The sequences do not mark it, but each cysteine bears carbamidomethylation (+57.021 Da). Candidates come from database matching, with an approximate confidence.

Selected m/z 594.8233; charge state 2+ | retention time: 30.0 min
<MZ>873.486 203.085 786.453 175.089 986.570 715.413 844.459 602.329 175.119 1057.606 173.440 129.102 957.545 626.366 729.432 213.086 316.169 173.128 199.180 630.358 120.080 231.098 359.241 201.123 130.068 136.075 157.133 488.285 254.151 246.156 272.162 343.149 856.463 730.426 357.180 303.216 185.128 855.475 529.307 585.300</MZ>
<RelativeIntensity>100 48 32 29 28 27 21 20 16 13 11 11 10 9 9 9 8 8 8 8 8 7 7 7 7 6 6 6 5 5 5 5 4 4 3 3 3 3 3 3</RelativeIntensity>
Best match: MAISALNEIAR (high, 99%)
Molecular formula: C50H89N15O16S | Precursor mass error: -1.0 ppm | Bond coverage: 10 of 10 | Source protein: DNA polymerase III, beta subunit (dnaN, D5RFT5) | Location: 303-313 | Taxon: Fusobacterium nucleatum
Peak labels: 157.133: int(AI-CO), 173.128: int(IS-CO), 175.089: a2, 175.119: y1, 185.128: int(AI), 201.123: int(IS), 203.085: b2, 246.156: y2, 254.151: int(AIS-H2O), 272.162: int(AIS), 316.169: b3, 357.180: int(LNE), 359.241: y3, 488.285: y4, 529.307: y10^2, 585.300: y5-NH3, 602.329: y5, 715.413: y6, 786.453: y7, 855.475: y8-H2O, 856.463: y8-NH3, 873.486: y8, 986.570: y9, 1057.606: y10

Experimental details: Sample source (organism): Fusobacterium nucleatum subsp. nucleatum ATCC 23726. The study maps the RNA landscape of Fusobacterium nucleatum and tests the regulatory sRNA FoxI by proteomics. Total protein or outer membrane fractions were analysed from bacteria carrying an empty vector, a FoxI overexpression plasmid, or a plasmid expressing the mutant FoxI-3C, with a gel region of interest analysed. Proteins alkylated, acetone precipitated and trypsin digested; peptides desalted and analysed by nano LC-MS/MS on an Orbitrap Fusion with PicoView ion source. Sample conditions: strain: ATCC 23726. For digestion, trypsin was used. Precursors were fragmented using HCD; instrument: Orbitrap Fusion.